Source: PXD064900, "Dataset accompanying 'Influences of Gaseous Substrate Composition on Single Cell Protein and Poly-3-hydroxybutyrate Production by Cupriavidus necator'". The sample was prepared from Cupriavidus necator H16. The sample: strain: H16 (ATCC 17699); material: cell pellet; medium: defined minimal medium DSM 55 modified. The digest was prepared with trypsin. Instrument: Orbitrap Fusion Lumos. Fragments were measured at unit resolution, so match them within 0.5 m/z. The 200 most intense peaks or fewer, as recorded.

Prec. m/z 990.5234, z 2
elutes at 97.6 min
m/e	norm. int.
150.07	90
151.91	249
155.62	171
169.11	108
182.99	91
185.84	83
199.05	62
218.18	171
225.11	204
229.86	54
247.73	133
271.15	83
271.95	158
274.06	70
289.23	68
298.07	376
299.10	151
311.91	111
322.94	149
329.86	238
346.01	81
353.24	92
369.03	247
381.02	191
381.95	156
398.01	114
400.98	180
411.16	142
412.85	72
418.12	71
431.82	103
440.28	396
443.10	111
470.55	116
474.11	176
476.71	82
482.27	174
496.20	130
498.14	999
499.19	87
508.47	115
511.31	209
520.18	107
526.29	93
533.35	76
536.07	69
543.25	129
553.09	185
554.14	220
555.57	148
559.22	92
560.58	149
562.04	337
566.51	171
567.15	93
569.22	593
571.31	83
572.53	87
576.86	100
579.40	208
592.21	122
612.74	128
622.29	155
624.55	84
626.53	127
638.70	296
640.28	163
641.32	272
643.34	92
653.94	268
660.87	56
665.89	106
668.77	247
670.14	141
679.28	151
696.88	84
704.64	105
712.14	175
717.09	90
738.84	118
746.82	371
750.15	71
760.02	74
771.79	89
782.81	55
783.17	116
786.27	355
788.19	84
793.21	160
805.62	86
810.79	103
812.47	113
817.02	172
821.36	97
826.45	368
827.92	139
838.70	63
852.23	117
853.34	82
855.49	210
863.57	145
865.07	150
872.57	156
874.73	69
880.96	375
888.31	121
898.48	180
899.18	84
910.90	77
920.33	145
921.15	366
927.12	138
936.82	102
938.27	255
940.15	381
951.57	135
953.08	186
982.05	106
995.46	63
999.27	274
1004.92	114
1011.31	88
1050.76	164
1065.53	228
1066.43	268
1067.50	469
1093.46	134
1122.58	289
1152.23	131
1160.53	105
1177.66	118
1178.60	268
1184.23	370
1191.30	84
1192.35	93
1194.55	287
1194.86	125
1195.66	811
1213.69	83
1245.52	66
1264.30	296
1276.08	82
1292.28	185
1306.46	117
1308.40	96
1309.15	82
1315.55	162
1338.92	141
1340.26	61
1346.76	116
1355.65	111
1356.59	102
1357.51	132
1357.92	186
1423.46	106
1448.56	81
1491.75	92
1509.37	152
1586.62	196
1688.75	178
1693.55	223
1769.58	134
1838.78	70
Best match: LLAALAAKNAEGAPAEAEAAGA (probable)
Mods: none
Monoisotopic mass: 1979.0324 Da
Precursor mass error: -0.1 ppm
Protein: Large ribosomal subunit protein uL10 (rplJ, Q0K604)
Residues: 152-173
Order not fixed by the main ion series: L1-A3, A7-E11, G12-A13, P14-E16, A20-A22
Peak annotations:
  199.05 a2
  218.18 y3
  289.23 y4
  298.07 b3
  369.03 b4
  418.12 y5
  482.27 b5
  553.09 b6
  746.82 b16 2+
  750.15 y17 2+
  786.27 y9
  920.33 b10-NH3
  1066.43 b11
  1194.55 b13
  1491.75 b16